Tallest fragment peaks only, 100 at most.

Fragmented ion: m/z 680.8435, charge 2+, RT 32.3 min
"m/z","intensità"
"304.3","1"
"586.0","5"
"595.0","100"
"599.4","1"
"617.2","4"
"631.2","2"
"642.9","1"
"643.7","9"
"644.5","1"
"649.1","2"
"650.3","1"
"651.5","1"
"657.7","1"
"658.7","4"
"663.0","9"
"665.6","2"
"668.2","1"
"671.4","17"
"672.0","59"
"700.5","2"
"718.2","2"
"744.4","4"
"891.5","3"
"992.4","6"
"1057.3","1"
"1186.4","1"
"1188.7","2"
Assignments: [(643.7, "y5+"), (744.4, "y6+ +T"), (891.5, "y7+ +M[Oxidation]"), (992.4, "y8+ +T"), (595.0, "y10++ +PV"), (617.2, "b6+"), (718.2, "b7+ +T"), (586.0, "y10-H2O++"), (700.5, "b7-H2O+"), (672.0, "precursor-H2O++"), (644.5, "y5+ M+1")]
Suggested sequence: ATPVTM[Oxidation]TPEIER
How sure: 0.99
Mods: oxidation on M6
Calculated mass: 1359.6704 Da
Mass error: +1.5 ppm
Share of listed intensity explained: 80%
Bond coverage: 5 of 11
Taxon: Mus musculus

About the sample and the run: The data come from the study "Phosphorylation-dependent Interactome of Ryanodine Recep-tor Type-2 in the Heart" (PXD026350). Sample origin: Mus musculus. Experimental condition: material: heart ventricle lysate; treatment: IgG isotype control antibody. Peptides were produced with trypsin as the protease. Recorded with CID fragmentation (instrument: LTQ Orbitrap Discovery). Fragment m/z values are accurate only to about 0.5.